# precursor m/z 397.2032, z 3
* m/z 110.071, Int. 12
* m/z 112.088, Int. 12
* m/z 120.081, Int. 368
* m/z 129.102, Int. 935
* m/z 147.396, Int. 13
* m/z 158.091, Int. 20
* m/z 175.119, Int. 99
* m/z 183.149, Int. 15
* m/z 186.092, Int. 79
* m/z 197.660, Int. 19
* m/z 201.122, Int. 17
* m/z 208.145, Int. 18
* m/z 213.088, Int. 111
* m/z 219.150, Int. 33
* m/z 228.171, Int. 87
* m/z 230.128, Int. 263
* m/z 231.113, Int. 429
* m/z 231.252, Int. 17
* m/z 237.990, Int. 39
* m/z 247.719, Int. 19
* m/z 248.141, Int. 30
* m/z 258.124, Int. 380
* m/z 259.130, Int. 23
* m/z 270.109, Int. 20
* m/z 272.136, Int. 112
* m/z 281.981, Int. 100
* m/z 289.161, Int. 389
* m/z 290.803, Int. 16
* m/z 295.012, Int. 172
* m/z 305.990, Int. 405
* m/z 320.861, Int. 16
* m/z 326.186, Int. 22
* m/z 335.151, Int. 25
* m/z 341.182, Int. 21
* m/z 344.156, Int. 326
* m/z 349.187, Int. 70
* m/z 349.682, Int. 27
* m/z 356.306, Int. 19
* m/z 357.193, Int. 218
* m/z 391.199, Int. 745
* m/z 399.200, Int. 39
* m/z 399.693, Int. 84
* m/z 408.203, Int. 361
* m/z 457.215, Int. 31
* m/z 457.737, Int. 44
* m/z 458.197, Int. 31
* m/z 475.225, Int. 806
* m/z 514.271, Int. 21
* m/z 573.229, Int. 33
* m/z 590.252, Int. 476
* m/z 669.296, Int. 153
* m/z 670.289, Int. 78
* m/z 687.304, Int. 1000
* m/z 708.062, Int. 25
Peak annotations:
112.088	immonium R-NH3
120.081	immonium F
158.091	y1-NH3
175.119	y1
213.088	PD internal
228.171	VK internal
248.141	a2
258.124	b2-H2O
270.109	PDG internal
272.136	y2-NH3
289.161	y2
335.151	y6-H2O^2+
341.182	KPD internal
344.156	y6^2+
349.187	b6-H2O^2+
349.682	b6-NH3^2+
357.193	b3-H2O
391.199	parent-H2O^3+
399.200	y7-H2O^2+
399.693	y7-NH3^2+
408.203	y7^2+
457.215	y4-H2O
457.737	y8^2+
458.197	y4-NH3
475.225	y4
573.229	y5-NH3
590.252	y5
669.296	y6-H2O
687.304	y6
Best match: QFVKPDGENR, confident
Mods: none
Formula: C51H80N16O17
Calculated monoisotopic mass: 1188.5887 Da
Matched intensity: 69%
Cleavages seen: 7 of 9
Protein: Coiled-coil domain-containing protein 146 (CCDC146, Q8IYE0)
Taxon: Homo sapiens
Neutral mass: 1188.588 Da
Stretches of unproven order: Q1-F2, G7-E8

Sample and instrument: Sampled organism(s): Homo sapiens. The digesting enzyme was trypsin. The experiment used HCD for fragmentation.